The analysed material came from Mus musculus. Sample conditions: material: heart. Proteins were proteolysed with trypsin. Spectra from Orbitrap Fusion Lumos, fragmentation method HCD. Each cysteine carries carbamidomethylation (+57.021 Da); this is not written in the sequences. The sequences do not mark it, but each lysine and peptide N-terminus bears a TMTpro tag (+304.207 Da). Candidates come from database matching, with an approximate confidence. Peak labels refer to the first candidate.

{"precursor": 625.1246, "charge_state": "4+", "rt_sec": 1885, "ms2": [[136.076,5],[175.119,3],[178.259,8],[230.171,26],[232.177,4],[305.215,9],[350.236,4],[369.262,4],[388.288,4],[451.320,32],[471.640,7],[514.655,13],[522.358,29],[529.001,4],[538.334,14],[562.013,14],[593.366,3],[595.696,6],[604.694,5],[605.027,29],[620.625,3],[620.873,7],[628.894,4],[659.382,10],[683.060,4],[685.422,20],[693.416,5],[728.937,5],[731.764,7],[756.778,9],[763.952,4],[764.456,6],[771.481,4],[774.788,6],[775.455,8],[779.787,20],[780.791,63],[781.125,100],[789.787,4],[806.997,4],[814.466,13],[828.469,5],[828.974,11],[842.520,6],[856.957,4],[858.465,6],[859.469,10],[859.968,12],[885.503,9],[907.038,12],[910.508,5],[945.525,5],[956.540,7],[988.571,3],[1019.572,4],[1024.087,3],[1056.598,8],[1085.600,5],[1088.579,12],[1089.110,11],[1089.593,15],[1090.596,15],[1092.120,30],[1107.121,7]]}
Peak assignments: 451.320 (y1), 522.358 (y2), 685.422 (y3), 814.466 (y4), 885.503 (y5), 956.540 (y6), 369.262 (b1^2), 471.640 (b4^3), 771.481 (b5^2), 514.655 (b5^3), 806.997 (b6^2), 538.334 (b6^3), 842.520 (b7^2), 562.013 (b7^3), 907.038 (b8^2), 605.027 (b8^3), 988.571 (b9^2), 659.382 (b9^3), 1024.087 (b10^2), 683.060 (b10^3), 620.625 (parent-18^4), 620.873 (parent-17^4), 136.076 (imm(Y)), 305.215 (whole tag)
Best candidate: KNKEEAAEYAK, confident, 99%
Mods: only the fixed ones; Explained intensity: 36%; Backbone bonds with an ion: 8 of 10; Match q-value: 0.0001; Organism: Mus musculus